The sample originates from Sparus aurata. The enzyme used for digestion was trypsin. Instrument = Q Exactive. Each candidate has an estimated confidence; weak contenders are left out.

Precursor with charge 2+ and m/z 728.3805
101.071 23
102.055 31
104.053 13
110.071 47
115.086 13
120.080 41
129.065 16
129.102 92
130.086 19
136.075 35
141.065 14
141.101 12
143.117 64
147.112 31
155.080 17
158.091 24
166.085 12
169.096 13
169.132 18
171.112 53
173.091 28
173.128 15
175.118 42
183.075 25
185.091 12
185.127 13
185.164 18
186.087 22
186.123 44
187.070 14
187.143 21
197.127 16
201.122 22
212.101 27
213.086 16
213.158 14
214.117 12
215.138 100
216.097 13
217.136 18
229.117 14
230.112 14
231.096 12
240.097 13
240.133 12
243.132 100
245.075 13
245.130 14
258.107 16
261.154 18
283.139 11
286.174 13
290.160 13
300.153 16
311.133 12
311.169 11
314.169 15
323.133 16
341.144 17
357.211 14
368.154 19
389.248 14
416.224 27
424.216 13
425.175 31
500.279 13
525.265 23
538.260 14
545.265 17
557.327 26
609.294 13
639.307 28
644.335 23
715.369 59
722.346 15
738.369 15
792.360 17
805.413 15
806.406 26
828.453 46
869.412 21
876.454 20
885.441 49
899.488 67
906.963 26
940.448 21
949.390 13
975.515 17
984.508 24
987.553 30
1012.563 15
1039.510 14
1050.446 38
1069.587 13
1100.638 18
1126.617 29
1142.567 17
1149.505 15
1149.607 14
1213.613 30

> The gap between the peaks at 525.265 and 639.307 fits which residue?
The spacing of 114.042 matches asparagine (N), whose residue mass is 114.043.

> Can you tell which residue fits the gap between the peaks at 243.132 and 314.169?
The difference is 71.037, which corresponds to alanine (A), residue mass 71.037.

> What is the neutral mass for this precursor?
By the relation M = (m/z − 1.00728) × 2, M is 1454.746 Da.

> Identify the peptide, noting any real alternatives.
LEAGTVFVNTYNK
Confidence: firm

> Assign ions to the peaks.
102.055 -> imm E; 120.080 -> imm F; 129.102 -> y1-H2O; 130.086 -> y1-NH3; 136.075 -> imm Y; 147.112 -> y1; 212.101 -> internal AGT-H2O; 215.138 -> a2; 230.112 -> internal AGT; 243.132 -> b2; 261.154 -> y2; 286.174 -> a3; 314.169 -> b3; 424.216 -> y3; 525.265 -> y4; 639.307 -> y5; 738.369 -> y6; 885.441 -> y7; 984.508 -> y8; 1142.567 -> y10; 1213.613 -> y11
Looks chimeric with: EAGAGGLAIAVEGPSR (2+, m/z 727.88): 175.118 -> y1; 258.107 -> b3; 416.224 -> y4; 545.265 -> y5; 644.335 -> y6; 715.369 -> y7; 828.453 -> y8; 899.488 -> y9; 1069.587 -> y11; 1126.617 -> y12